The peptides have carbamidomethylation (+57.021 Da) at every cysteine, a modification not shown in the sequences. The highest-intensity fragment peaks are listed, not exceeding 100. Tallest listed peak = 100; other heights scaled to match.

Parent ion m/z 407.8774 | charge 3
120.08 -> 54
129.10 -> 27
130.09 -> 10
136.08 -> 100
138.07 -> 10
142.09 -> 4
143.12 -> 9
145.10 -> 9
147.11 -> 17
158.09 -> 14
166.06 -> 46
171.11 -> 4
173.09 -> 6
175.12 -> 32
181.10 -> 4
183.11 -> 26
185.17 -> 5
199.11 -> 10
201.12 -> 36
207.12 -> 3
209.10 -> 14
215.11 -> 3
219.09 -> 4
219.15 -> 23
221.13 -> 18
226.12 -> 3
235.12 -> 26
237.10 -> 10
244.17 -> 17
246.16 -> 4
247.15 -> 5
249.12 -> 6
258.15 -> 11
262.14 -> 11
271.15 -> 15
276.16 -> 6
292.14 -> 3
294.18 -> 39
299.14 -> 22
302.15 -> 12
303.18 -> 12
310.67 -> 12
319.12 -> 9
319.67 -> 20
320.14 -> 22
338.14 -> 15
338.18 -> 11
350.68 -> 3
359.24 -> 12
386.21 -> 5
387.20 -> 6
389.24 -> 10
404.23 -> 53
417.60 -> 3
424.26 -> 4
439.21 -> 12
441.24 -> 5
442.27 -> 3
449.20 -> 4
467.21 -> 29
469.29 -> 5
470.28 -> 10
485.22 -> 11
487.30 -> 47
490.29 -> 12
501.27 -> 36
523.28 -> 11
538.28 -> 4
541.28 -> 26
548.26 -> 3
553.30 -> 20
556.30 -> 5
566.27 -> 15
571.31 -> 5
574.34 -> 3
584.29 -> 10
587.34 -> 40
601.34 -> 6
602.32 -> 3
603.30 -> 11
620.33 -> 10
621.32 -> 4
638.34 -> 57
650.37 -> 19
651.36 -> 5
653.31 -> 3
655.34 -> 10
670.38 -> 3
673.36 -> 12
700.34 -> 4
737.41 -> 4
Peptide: (fo)-HATFVPHTAGR, probability 75%; alternatively HAT(fo)FVPHTAGR, probability 10%; alternatively another sequence or form, probability 15%
Same sequence; the site is what is uncertain.
Observed mass: 1220.610 Da
Explained peaks (best match): F immonium = 120.08, a1 = 138.07, y1-17 = 158.09, b1 = 166.06, y1 = 175.12, a2 = 209.10, y2-17 = 215.11, b2-18 = 219.09, b2 = 237.10, y5-18^2+ = 262.14, y5^2+ = 271.15, y3 = 303.18, y6-18^2+ = 310.67, y6^2+ = 319.67, b3-18 = 320.14, b3 = 338.14, y4-18 = 386.21, y4-17 = 387.20, y4 = 404.23, b4-18 = 467.21, b4 = 485.22, y5-18 = 523.28, y5 = 541.28, b5-18 = 566.27, b5 = 584.29, y6-18 = 620.33, y6-17 = 621.32, y6 = 638.34, y7 = 737.41

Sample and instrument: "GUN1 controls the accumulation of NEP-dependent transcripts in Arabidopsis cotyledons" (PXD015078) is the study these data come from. The sample under study is from Arabidopsis thaliana. Recorded for this sample: strain: Col-0; genotype: wild type; material: seedlings (cotyledons); treatment: lincomycin; time: 6 days after sowing; extract: soluble protein fraction. The proteins were cleaved with trypsin. Tandem mass spectra were obtained on Q Exactive.